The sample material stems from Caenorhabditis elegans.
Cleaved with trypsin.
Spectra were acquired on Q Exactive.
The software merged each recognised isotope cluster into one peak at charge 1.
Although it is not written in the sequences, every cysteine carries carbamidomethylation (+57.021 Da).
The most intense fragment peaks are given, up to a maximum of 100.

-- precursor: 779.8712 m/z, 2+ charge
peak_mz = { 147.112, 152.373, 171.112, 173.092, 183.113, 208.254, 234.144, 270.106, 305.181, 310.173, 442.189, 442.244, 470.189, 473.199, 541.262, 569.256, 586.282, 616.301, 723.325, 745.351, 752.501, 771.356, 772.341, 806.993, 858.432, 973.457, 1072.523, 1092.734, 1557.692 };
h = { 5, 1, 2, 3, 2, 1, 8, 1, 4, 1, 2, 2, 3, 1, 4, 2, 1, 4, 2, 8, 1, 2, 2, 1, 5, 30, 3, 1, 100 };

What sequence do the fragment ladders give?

The precursor, m/z 779.8712 with charge state 2+, has neutral mass 1557.728 Da.

y ladder as read from the C-terminus, with water plus a proton (19.018) as the base:
y1 147.112: +128.094 = K
y2 234.144: +87.032 = S
y3 305.181: +71.037 = A
y4 442.244: +137.063 = H
y6 616.301: +174.057 = tentatively S + S
y7 745.351: +129.050 = E
y8 858.432: +113.081 = L/I
y9 973.457: +115.025 = D
y10 1072.523: +99.066 = V
Interval from the last y ion to the full peptide (MH+): 486.21 = a gap of unknown composition

Stepping through the b ions from the N-terminus, beginning from a proton (1.007):
b2 171.112: +170.105 = possibly A + V, or G + L/I (order not shown)
b ion 586.282: +415.170 = a gap of unknown composition

The complement of y 1072.523 lies 316.11 from b 171.112: a gap of unknown composition

What the steps support is <170.105><316.11>VDLE<174.057>HASK; they leave the rest open. I and L are not distinguished.

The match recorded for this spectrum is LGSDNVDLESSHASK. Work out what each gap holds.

170.105: LG, 170.106 by calculation
316.11: SDN, 316.102 by calculation
174.057: SS, 174.064 by calculation
Calculated mass 1557.727 Da; observed 1557.728 Da.

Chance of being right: 99%
Fragment annotation: 147.11 is y1 | 171.11 is b2 | 234.14 is y2 | 305.18 is y3 | 442.24 is y4 | 470.19 is b5-NH3 | 569.26 is b6-NH3 | 586.28 is b6 | 616.30 is y6 | 723.33 is y14^2 | 745.35 is y7 | 771.36 is prec-NH3^2 | 858.43 is y8 | 973.46 is y9 | 1072.52 is y10